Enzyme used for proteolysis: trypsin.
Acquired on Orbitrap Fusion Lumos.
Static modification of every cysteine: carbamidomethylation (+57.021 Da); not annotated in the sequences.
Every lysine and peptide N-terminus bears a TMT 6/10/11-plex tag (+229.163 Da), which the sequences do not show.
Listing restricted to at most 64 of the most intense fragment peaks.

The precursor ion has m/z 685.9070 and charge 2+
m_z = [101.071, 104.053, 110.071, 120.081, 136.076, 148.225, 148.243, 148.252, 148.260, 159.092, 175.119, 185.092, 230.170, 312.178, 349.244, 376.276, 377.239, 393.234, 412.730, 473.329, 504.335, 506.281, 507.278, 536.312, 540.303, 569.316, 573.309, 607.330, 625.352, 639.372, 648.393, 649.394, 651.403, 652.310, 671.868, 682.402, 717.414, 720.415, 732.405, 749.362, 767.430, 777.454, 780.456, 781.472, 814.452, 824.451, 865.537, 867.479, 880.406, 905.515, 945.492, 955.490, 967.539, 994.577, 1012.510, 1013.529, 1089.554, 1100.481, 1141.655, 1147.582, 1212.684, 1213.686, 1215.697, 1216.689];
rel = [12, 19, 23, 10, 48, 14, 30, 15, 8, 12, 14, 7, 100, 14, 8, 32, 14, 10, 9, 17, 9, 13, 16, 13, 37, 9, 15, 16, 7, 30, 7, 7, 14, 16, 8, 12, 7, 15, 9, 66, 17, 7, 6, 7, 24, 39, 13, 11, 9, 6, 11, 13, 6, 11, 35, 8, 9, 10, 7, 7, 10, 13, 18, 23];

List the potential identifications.
FETLFQK 0.99

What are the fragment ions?
Imm-Q 101.071
Imm-F 120.081
cleaved tag 230.170
a1 349.244
y1 376.276
b1 377.239
y2 504.335
b2 506.281
b3 607.330
y3 651.403
b4 720.415
y5 865.537
b5 867.479
y6 994.577

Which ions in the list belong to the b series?
b1, b2, b3, b4 and b5.